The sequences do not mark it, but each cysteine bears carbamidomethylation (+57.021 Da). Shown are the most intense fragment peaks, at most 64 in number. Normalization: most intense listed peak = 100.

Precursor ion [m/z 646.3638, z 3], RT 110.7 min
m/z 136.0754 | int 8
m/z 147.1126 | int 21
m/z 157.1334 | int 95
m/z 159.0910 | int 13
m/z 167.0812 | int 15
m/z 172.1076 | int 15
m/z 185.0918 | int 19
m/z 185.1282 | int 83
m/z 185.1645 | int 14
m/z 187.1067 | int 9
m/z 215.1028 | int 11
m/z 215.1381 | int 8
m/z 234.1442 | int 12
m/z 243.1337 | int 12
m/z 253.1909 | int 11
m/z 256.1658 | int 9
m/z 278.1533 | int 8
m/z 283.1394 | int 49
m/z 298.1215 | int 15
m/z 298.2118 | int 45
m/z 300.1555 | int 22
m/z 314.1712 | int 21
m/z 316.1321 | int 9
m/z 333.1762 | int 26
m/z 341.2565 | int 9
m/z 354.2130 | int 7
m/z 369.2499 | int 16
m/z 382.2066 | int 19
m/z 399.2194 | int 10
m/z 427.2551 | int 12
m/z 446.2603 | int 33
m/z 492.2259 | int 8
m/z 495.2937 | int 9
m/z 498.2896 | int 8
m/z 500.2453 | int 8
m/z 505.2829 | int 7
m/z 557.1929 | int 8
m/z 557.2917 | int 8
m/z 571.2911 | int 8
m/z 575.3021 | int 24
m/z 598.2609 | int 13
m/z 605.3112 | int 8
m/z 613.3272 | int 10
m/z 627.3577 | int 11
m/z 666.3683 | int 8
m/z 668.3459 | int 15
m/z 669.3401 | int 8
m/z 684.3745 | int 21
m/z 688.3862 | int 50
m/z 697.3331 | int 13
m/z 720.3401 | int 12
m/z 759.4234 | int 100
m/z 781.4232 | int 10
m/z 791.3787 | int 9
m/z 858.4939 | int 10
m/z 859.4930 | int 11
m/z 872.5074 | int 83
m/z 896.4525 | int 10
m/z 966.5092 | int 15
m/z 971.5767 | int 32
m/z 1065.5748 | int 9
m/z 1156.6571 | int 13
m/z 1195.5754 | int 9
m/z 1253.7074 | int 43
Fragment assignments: 147.1126 is y1; 157.1334 is a2; 167.0812 is int PS-H2O; 185.0918 is int PS; 185.1282 is b2; 215.1381 is int LE-CO; 243.1337 is int LE; 256.1658 is int ALA; 283.1394 is int PGQ; 298.1215 is int PSM-H2O; 298.2118 is b3; 300.1555 is int ELG; 314.1712 is int ALE; 316.1321 is int PSM; 333.1762 is y3; 341.2565 is a4; 369.2499 is b4; 382.2066 is int PGQV; 427.2551 is int IALE; 446.2603 is y4; 495.2937 is int PGQVI; 557.2917 is y5-H2O; 575.3021 is y5; 598.2609 is int PSMPGQ; 627.3577 is y12++; 666.3683 is b7-H2O; 684.3745 is b7; 688.3862 is y6; 759.4234 is y7; 781.4232 is b8; 872.5074 is y8; 966.5092 is b10; 971.5767 is y9; 1065.5748 is b11; 1156.6571 is y11; 1253.7074 is y12
Top hit: LALAPSMPGQVIALELGEK
Match probability: 99%
Runners-up: none
Mods: none
Calculated monoisotopic mass: 1936.0703 Da
Intensity explained: 78%
Protein's organism: Streptococcus mutans
Observed mass: 1936.070 Da
Residues whose order the peaks leave open: L1-A2, P5-M7, G9-Q10, G17-E18

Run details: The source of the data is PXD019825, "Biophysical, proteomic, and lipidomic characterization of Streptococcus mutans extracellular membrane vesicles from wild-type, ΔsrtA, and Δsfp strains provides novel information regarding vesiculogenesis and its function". Sample species: Streptococcus mutans serotype C. Sample details: material: cytoplasmic membrane; medium: Terleckyj defined medium; genotype: srtA deletion. The sample was digested using trypsin. These spectra were measured on Q Exactive HF.